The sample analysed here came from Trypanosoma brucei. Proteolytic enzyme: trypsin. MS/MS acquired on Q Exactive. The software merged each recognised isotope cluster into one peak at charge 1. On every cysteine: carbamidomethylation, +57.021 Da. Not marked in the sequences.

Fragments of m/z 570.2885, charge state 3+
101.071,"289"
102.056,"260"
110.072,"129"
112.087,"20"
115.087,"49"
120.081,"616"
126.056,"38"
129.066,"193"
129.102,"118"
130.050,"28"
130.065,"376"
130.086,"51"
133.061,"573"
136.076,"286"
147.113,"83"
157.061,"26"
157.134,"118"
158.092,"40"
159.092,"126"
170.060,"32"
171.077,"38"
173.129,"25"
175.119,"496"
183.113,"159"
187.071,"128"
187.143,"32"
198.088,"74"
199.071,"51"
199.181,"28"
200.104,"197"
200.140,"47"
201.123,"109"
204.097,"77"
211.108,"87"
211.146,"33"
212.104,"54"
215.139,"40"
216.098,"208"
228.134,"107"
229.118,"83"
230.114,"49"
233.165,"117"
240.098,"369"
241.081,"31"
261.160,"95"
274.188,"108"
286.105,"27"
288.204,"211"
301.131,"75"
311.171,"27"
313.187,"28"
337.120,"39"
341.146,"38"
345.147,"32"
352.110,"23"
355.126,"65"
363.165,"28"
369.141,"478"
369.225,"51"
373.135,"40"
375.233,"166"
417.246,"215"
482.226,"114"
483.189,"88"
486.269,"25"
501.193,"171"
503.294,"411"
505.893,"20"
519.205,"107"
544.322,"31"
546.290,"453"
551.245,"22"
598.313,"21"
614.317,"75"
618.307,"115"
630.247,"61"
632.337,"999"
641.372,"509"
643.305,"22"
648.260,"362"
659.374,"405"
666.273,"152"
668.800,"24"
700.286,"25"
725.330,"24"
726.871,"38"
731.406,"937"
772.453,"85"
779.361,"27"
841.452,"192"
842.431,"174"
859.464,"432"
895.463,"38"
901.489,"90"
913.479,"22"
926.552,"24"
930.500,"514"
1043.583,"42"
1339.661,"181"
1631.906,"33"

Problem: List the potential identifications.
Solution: ESSSQFLAQVEQTVR
Match probability: 99%
Next best: nothing close

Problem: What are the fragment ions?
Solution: {"175.119": "y1", "274.188": "y2", "375.233": "y3", "503.294": "y4", "632.337": "y5", "731.406": "y6", "859.464": "y7", "930.500": "y8", "1043.583": "y9", "519.205": "b5", "666.273": "b6", "779.361": "b7", "158.092": "y1-NH3", "486.269": "y4-NH3", "841.452": "y7-H2O", "842.431": "y7-NH3", "913.479": "y8-NH3", "199.071": "b2-H2O", "286.105": "b3-H2O", "373.135": "b4-H2O", "501.193": "b5-H2O", "648.260": "b6-H2O", "102.056": "a1", "173.129": "internal-TV-CO", "183.113": "internal-TV-H2O", "198.088": "internal-SQ-H2O", "200.104": "internal-AQ", "200.140": "internal-QV-CO", "201.123": "internal-TV", "211.108": "internal-VE-H2O", "212.104": "internal-QT-H2O", "216.098": "internal-SQ", "228.134": "internal-QV", "229.118": "internal-VE", "230.114": "internal-QT", "233.165": "internal-FL-CO", "261.160": "internal-FL", "313.187": "internal-LAQ", "363.165": "internal-SQF", "101.071": "imm(Q)", "112.087": "imm(R-NH3)", "120.081": "imm(F)"}